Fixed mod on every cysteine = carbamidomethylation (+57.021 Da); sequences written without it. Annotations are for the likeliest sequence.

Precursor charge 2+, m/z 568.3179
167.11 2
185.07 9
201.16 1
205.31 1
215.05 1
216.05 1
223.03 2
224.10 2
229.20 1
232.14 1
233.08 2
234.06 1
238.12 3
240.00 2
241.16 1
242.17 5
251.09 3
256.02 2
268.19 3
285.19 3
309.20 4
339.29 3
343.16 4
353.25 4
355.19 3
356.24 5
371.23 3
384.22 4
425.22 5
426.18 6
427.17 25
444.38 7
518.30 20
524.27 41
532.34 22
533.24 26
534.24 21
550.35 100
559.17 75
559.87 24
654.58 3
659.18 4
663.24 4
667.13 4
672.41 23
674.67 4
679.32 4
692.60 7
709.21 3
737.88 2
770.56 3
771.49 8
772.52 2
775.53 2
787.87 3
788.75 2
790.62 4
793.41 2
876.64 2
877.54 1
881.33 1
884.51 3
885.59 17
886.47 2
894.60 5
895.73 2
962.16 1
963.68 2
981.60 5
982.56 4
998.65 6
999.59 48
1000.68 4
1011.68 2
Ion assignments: {"242.17": "y2 +SK(+8.01)", "343.16": "y3 +T", "444.38": "y4 +T", "672.41": "y6 +EV", "771.49": "y7 +V", "885.59": "y8 +N", "999.59": "y9 +N", "692.60": "b6", "894.60": "b8 +TT", "775.53": "b7-H2O", "876.64": "b8-H2O", "559.17": "precursor-H2O^2", "772.52": "y7 isotope", "886.47": "y8 isotope", "895.73": "b8 isotope", "1000.68": "y9 isotope"}
Hits:
1) K(+8.01)NNVEVTTSK(+8.01): 99%
PTMs: a heavy SILAC label on K1 and a heavy SILAC label on K10
Formula: C34[13C]12H82N10[15N]4O18
Mass error: -0.3 ppm
Bonds covered: 7 of 9
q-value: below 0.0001
Stretches of unproven order: E5-V6, S9-K10

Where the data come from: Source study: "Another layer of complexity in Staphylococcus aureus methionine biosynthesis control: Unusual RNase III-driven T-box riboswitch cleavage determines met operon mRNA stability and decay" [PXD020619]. Sample origin: Staphylococcus aureus subsp. aureus str. Newman. Experimental condition: strain: Newman; material: cells; medium: chemically defined medium without methionine; treatment: methionine addition after methionine deprivation; dose: 10 mM methionine. The peptides come from proteins digested with trypsin. Fragment m/z values are accurate only to about 0.5.